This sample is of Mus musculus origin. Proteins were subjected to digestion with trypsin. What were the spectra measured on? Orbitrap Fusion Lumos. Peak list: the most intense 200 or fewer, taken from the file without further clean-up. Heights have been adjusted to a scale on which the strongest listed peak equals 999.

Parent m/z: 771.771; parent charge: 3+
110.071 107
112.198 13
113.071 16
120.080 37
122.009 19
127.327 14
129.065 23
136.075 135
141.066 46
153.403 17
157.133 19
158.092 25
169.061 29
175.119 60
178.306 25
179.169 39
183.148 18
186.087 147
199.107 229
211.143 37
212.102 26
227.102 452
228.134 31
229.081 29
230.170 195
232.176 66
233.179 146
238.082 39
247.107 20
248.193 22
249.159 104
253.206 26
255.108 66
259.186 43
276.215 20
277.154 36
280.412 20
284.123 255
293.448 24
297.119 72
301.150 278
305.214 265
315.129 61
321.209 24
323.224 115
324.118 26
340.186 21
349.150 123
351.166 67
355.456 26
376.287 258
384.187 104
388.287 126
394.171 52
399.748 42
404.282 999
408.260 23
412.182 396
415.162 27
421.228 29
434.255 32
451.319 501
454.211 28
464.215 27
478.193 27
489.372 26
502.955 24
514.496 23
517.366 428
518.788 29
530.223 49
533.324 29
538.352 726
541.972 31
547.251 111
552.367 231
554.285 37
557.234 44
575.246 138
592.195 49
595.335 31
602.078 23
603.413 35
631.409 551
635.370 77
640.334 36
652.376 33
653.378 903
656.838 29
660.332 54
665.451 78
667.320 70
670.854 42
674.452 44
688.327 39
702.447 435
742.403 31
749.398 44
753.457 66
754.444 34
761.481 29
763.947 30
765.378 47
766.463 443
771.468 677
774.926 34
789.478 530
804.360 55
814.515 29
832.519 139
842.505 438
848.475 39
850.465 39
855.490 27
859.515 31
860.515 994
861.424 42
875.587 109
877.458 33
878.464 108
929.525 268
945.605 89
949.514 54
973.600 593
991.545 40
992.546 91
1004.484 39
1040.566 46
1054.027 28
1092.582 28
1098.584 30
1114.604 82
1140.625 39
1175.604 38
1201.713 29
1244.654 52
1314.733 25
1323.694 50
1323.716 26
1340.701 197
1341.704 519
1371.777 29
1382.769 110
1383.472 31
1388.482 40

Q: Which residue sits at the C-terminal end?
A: It is lysine (K).

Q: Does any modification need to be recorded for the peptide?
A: Yes: a TMTpro tag on the N-terminus and a TMTpro tag on K16.

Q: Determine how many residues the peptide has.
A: 16 residues in total.

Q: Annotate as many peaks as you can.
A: 451.319 (y1 +K[TMTpro]), 538.352 (y2 +S), 653.378 (y3 +D), 766.463 (y4 +I), 929.525 (y5 +Y), 1114.604 (y7 +GQ), 1340.701 (y9 +PE), 670.854 (y9²⁺), 404.282 (b1 +[TMTpro]-V), 517.366 (b2 +L), 631.409 (b3 +N), 702.447 (b4 +A), 789.478 (b5 +S), 860.515 (b6 +A), 973.600 (b7 +I), 635.370 (y3-H2O), 1040.566 (y6-NH3), 842.505 (b6-H2O), 376.287 (a1), 489.372 (a2), 603.413 (a3), 674.452 (a4), 761.481 (a5), 832.519 (a6), 945.605 (a7), 158.092 (int. NA-CO), 183.148 (int. IP-CO), 186.087 (int. NA), 199.107 (int. PE-CO), 211.143 (int. IP), 227.102 (int. PE), 228.134 (int. LN), 249.159 (int. YI-CO), 277.154 (int. YI), 284.123 (int. PEG), 297.119 (int. EGQ-H2O), 315.129 (int. EGQ), 340.186 (int. IPE), 349.150 (int. GQY), 412.182 (int. PEGQ), 478.193 (int. EGQY), 575.246 (int. PEGQY), 688.327 (int. PEGQYI), 136.075 (Y immonium), 305.214 (tag ion)

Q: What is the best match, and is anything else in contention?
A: {"[TMTpro]-VLNASAIPEGQYIDSK[TMTpro]": "firm"}